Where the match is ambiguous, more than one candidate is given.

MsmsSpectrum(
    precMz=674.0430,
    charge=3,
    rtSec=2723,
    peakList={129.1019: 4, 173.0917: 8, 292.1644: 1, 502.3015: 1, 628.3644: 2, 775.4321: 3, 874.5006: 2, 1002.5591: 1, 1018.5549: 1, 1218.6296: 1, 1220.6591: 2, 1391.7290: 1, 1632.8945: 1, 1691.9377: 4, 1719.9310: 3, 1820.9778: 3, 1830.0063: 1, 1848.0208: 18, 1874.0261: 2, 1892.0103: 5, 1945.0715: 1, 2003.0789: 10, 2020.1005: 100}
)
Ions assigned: 173.0917 = y2, 502.3015 = internal-KPIY, 628.3644 = b6, 775.4321 = b7, 874.5006 = b8, 1002.5591 = b9, 1018.5549 = y9, 1218.6296 = b11, 1691.9377 = y15, 1719.9310 = b15, 1820.9778 = y16, 1830.0063 = b16-H2O, 1848.0208 = b16, 1892.0103 = y17, 1945.0715 = b17, 2020.1005 = prec
Likeliest peptide: KAESLVFVQTDKPIYKPG, probability 0.99
Mods: none
Formula: C94H150N22O27
Theoretical neutral mass: 2019.1041 Da
Precursor mass error: +1.5 ppm
Bonds covered: 11 of 17
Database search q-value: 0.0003
Protein's organism: Bos taurus
Precursor neutral mass: 2019.107 Da
Stretches of unproven order: S4-V6, T10-D11, K12-Y15

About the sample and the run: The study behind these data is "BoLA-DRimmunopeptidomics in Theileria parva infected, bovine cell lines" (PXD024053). Taxonomy: Bos taurus. Enzyme field: none; sample not digested.